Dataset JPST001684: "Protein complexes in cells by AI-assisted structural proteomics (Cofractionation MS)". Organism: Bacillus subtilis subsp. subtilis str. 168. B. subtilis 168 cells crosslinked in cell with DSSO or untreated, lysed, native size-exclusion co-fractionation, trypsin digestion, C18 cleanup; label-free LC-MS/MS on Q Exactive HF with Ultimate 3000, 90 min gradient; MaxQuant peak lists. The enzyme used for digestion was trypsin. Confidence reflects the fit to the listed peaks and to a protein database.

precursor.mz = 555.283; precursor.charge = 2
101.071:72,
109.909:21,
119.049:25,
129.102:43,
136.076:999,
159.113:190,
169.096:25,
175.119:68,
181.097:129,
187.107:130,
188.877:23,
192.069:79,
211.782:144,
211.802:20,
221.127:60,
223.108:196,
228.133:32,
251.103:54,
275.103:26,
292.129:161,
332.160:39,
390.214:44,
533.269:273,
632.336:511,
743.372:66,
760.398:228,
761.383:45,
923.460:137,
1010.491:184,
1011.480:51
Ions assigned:
175.119	y1 +R
390.214	y3 +NT
533.269	y4 +E[+14.0157]
632.336	y5 +V
760.398	y6 +Q
923.460	y7 +Y
1010.491	y8 +S
187.107	b2 +VS
743.372	y6-NH3
169.096	b2-H2O
332.160	b3-H2O
159.113	a2
223.108	int. SY-CO
228.133	int. QV
251.103	int. SY
292.129	int. YQ
101.071	immonium Q
136.076	immonium Y
Interpretation: VSYQVE[+14.0157]NTR (prob. 0.90)
Formula: C47H76N14O17
Monoisotopic mass: 1108.5513 Da
Explained intensity: 84%
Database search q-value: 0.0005
Source protein: DNA-directed RNA polymerase subunit alpha (rpoA, P20429)
Location: 176-184
Protein's organism: Bacillus subtilis
Measured neutral mass: 1108.551 Da
Order not fixed by the main ion series: N7-T8